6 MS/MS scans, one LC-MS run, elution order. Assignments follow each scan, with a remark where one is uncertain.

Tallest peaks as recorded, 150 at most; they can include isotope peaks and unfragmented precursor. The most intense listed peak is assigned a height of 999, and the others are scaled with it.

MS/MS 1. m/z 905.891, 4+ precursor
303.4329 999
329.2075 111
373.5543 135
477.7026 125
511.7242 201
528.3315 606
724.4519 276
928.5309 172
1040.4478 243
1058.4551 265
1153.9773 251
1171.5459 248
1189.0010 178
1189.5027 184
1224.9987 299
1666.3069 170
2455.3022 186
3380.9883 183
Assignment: SRYEGYNTSIAANDEDGDEDEEDDGFPVPQKR via the M+2 peak
Confidence in the match: 45%
Other contenders: SRYEGYNTSIAAN[Deamidated]DEDGDEDEEDDGFPVPQKR via the M+1 peak, 15%; none of these, 40%
The 1 Da shift has two readings: isotope or deamidation.
Neutral mass: 3619.535 Da (M+2 peak)
Matched peaks, assuming the first: 477.7026 = b8-NH3(2+); 528.3315 = y4; 724.4519 = y6; 928.5309 = y8; 1040.4478 = b9-H2O; 1058.4551 = b9; 1171.5459 = b10; 1189.0010 = y21(2+); 1189.5027 = y21(2+)+i

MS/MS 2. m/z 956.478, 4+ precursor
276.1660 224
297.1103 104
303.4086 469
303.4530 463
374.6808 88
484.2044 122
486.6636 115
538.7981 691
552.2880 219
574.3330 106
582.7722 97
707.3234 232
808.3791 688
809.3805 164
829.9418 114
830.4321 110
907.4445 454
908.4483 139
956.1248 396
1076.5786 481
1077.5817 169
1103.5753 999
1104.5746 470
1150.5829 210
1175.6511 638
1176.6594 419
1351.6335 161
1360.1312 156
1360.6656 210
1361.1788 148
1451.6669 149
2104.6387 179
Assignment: RHAQLLLEDVPEEQLQQQMESSEPVVTSQTDTR via the M+1 peak
Confidence in the match: 85%
Other contenders: none of these, 15%
Formula: C159H261N47O60S
Intensity explained: 70%
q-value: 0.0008
Neutral mass: 3821.883 Da (M+1 peak)
Matched peaks: 276.1660 = y2; 484.2044 = internal PEEQ; 538.7981 = b9(2+); 552.2880 = y10(2+); 707.3234 = y6; 808.3791 = y7; 809.3805 = y7+i; 829.9418 = b14(2+); 907.4445 = y8; 908.4483 = y8+i; 1076.5786 = b9; 1077.5817 = b9+i; 1103.5753 = y10; 1104.5746 = y10+i; 1175.6511 = b10; 1176.6594 = b10+i; 1351.6335 = b23-NH3(2+); 1360.1312 = b23(2+)

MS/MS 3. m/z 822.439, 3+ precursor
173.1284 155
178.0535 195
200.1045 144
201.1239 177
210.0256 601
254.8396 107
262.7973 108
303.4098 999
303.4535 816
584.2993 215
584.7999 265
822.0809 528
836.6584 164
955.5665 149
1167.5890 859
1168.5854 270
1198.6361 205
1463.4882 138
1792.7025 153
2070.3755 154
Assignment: SIAQIIKNSGGEVPEYMLQMKK via the M+1 peak
Confidence in the match: 60%
Other contenders: none of these, 40%
Neutral mass: 2464.295 Da (M+1 peak)
Matched peaks: 173.1284 = a2; 201.1239 = b2; 584.2993 = y9(2+); 584.7999 = y9(2+)+i; 955.5665 = b9; 1167.5890 = y9; 1168.5854 = y9+i; 1198.6361 = b12

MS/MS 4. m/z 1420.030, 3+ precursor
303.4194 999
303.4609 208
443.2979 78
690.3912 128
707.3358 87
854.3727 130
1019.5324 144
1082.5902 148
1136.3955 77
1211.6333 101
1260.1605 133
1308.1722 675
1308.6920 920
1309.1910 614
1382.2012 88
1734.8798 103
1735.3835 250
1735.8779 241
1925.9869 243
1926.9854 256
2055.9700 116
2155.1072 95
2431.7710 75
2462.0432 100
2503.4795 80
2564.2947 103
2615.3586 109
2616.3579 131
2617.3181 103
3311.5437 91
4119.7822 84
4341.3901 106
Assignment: SNDGNTSIPEFAYVM[Oxidation]PPPAVVEPTLESQSTPSPTEQPAKK via the M+1 peak
Confidence in the match: 55%
Other contenders: none of these, 45%
Neutral mass: 4257.068 Da (M+1 peak)
Matched peaks: 443.2979 = y4; 707.3358 = internal PEFAYV; 1082.5902 = y10; 1308.1722 = y25(2+); 1734.8798 = y32(2+); 1735.3835 = y32(2+)+i; 1735.8779 = y32(2+)+2i; 1925.9869 = y18; 1926.9854 = y18+i; 2055.9700 = b39(2+); 2615.3586 = y25; 2616.3579 = y25+i

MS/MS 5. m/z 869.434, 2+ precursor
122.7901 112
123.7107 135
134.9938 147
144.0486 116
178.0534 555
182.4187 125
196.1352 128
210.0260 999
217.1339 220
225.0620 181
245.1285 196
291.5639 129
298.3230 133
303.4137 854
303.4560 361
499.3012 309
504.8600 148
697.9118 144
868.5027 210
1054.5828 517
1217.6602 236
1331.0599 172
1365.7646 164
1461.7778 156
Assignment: GSMPFYWQQLPNLR via the M+1 peak
Confidence in the match: 90%
Formula: C81H117N21O20S
Intensity explained: 19%
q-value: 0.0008
Protein: Phosphatidylinositol-3-phosphatase SAC1 (Dvir\GJ12137, B4LG85)
Species: Drosophila virilis
Neutral mass: 1736.853 Da (M+1 peak)
Matched peaks: 499.3012 = y4; 1054.5828 = y8; 1217.6602 = y9; 1461.7778 = y11

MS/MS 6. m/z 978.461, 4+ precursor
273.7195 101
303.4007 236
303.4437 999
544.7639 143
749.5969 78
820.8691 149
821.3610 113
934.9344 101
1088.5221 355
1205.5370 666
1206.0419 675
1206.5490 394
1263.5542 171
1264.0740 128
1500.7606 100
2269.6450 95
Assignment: STTDREGIVELALDPSELDLDNDAMAQRYEQQMR via the M+1 peak
Confidence in the match: 60%
Other contenders: none of these, 40%
Neutral mass: 3909.815 Da (M+1 peak)
Matched peaks: 544.7639 = b10(2+); 820.8691 = y13(2+); 934.9344 = y15(2+); 1088.5221 = b10; 1205.5370 = y20(2+); 1206.0419 = y20(2+)+i; 1206.5490 = y20(2+)+2i; 1500.7606 = b14

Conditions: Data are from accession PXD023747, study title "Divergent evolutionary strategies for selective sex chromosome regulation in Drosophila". The sample originates from Drosophila virilis. The study asks how the dosage compensation complex selects X-chromosome binding sites in Drosophila virilis compared with D. melanogaster. FLAG-tagged virilis MSL2 was affinity-purified and its interacting proteins identified by label-free mass spectrometry against FLAG-only control pull-downs, with 4 biological replicates each. Sample details: treatment: FLAG pull-down of MSL2vir-FLAG; extract: anti-FLAG affinity purification, on-bead tryptic digest. Peptides were produced with trypsin as the protease. Data were collected with HCD fragmentation on Q Exactive HF.